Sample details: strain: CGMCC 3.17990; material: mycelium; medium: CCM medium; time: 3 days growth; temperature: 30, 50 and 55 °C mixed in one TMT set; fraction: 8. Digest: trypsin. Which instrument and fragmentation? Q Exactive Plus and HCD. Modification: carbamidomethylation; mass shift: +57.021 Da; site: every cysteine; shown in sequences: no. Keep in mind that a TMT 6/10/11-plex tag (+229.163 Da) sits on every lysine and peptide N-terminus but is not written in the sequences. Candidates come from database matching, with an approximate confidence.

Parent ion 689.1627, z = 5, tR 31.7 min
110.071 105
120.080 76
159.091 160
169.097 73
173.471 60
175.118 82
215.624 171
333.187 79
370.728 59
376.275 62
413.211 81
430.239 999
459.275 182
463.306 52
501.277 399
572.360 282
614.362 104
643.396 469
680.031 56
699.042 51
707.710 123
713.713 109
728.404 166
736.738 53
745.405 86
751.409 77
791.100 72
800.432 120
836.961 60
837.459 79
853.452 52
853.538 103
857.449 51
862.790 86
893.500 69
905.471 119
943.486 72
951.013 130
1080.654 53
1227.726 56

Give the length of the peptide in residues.
Number of residues: 30.

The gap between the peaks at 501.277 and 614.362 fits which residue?
Gap: 113.085 | Match: leucine or isoleucine (L/I) | Residue mass: 113.084

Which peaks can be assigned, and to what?
y1 at 175.12 | y3 at 333.19 | y4 at 430.24 | y4++ at 215.62 | y5 at 501.28 | y6 at 614.36 | y7 at 728.40 | y8 at 857.45 | b3 at 459.28 | b4 at 572.36 | b5 at 643.40 | b7 at 853.54 | b9 at 1080.65 | b10 at 1227.73 | b15++ at 836.96 | b16++ at 893.50 | b17++ at 951.01 | b18+++ at 680.03 | b19+++ at 713.71 | b20+++ at 751.41 | b21+++ at 800.43 | b23+++ at 905.47 | b24+++ at 943.49 | y4-NH3 at 413.21 | internal AP at 169.10 | immonium H at 110.07 | immonium F at 120.08 | immonium W at 159.09 | b15++ isotope at 837.46

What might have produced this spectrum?
AASLAPLLNFHGGGHLN(+0.98)HTLFWENLAPASR
Confidence: 0.95

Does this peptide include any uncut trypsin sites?
Missed sites: 0.

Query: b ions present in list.
b3, b4, b5, b7, b9, b10, b15, b16, b17, b18, b19, b20, b21, b23 and b24.

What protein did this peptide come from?
Superoxide dismutase (CTHT_0019550, G0S339, Chaetomium thermophilum), residues 87 to 116.